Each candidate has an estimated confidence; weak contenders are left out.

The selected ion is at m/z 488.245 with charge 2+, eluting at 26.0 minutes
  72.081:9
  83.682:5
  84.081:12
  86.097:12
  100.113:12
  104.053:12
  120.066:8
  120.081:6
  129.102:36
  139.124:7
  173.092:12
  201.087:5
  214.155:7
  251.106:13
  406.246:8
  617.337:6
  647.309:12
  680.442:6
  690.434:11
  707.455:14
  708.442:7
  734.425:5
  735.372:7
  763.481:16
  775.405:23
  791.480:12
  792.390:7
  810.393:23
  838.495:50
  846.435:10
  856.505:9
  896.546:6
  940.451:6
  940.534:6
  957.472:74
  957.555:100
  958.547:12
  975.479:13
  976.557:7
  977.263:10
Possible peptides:
1. EAKMRHGF - confident, 99%
Mods: none; Molecular formula: C42H66N14O11S; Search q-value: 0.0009; From protein: Inosine-5'-monophosphate dehydrogenase 1 (IMPDH1, P20839); Taxon: Homo sapiens; Order not shown by the fragments: M4-F8
Fragment assignments:
- y5+, 647.31
- y6+, 775.41
- y7+, 846.44
- b2+, 201.09
- b6-H2O+, 735.37
- b7-H2O+, 792.39
- a2+, 173.09
- parent+, 975.48
- immonium K-NH3, 84.08
- immonium M, 104.05
- immonium F, 120.08

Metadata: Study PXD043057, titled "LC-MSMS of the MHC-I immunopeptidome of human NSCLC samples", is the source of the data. The sample material stems from Homo sapiens. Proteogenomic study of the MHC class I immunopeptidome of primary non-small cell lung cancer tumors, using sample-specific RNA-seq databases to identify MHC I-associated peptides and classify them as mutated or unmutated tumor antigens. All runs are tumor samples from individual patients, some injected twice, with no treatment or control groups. The sample: material: lung tumor tissue; clinical group: non-small cell lung carcinoma; extract: MHC class I immunoprecipitation (W6/32), eluted peptides. These peptides were analyzed without prior protease digestion. The mass spectrometer used for acquisition was orbitrap.